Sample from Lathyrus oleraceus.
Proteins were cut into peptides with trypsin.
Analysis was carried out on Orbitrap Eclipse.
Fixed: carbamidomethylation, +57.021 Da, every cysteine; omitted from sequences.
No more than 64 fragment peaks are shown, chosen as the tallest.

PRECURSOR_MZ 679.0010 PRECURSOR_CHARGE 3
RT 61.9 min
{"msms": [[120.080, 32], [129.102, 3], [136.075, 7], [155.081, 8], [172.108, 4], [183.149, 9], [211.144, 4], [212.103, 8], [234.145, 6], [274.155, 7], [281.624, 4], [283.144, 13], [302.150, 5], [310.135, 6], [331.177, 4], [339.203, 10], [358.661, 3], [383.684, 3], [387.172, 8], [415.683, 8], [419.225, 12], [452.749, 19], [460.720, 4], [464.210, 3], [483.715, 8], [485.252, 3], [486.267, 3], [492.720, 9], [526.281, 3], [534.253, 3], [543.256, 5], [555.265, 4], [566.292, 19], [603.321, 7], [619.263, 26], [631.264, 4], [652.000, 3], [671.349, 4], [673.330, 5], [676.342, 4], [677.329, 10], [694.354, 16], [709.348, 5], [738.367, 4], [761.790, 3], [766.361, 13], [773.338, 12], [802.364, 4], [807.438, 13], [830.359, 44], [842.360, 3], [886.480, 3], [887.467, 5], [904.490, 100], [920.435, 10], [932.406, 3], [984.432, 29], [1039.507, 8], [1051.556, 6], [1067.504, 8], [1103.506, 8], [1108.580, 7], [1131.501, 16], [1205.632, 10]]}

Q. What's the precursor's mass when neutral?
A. 2033.981 Da. Working: subtract the proton mass 1.00728 from the m/z, then multiply by 3.

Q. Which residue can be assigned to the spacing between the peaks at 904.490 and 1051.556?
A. Gap: 147.066 | Match: phenylalanine (F) | Residue mass: 147.068

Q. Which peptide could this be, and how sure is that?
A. RSGGM(ox)GGPGGPGFPLQFGQSK (near certain)

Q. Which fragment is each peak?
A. 120.080 is Imm-F, 129.102 is y1-H2O+, 155.081 is GP internal, 183.149 is PL-CO internal, 211.144 is PL internal, 212.103 is GGP internal, 234.145 is y2+, 281.624 is b6++, 302.150 is PGF internal, 310.135 is b7++, 339.203 is PLQ internal, 358.661 is b8++, 387.172 is b9++, 415.683 is b10++, 419.225 is y4+, 452.749 is y8++, 464.210 is b11++, 483.715 is b12-H2O++, 492.720 is b12++, 526.281 is y9++, 555.265 is b7-CH4SO+, 566.292 is y5+, 603.321 is y11++, 619.263 is b7+, 671.349 is PLQFGQ internal, 673.330 is p-NH3+++, 676.342 is y6-H2O+, 677.329 is y6-NH3+, 694.354 is y6+, 766.361 is b10-CH4SO+, 773.338 is b9+, 802.364 is a10+, 807.438 is y7+, 830.359 is b10+, 886.480 is y8-H2O+, 887.467 is y8-NH3+, 904.490 is y8+, 920.435 is b12-CH4SO+, 984.432 is b12+, 1051.556 is y9+, 1067.504 is b13-CH4SO+, 1103.506 is a13+, 1108.580 is y10+, 1131.501 is b13+, 1205.632 is y11+

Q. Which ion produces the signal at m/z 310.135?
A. The ion b7++ accounts for m/z 310.135: the first 7 residues (RSGGMGG), charge 2+.

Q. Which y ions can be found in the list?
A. y2, y4, y5, y6, y7, y8, y9, y10 and y11.

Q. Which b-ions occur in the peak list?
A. b6, b7, b8, b9, b10, b11, b12 and b13.

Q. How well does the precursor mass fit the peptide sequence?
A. Compared with the calculated m/z (678.9987), the error amounts to +3.4 ppm.